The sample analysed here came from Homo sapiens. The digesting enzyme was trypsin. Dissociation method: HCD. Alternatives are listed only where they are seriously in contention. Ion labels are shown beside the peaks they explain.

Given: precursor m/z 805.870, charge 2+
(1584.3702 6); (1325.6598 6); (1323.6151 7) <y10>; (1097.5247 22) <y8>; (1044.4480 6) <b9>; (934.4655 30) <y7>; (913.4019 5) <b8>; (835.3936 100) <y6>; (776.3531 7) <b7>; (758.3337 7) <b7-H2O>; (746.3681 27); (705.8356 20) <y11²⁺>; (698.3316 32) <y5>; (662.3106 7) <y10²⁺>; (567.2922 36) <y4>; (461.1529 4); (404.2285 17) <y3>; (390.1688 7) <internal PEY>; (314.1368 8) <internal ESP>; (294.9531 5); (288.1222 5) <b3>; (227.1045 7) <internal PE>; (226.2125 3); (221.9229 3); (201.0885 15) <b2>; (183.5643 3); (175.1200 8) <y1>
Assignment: AESPEYVHMYTQR
Probability: 99%
PTMs: none | Intensity explained: 86% | Bond coverage: 9 of 12 | Residues whose order the peaks leave open: A1-E2, P4-E5, T11-Q12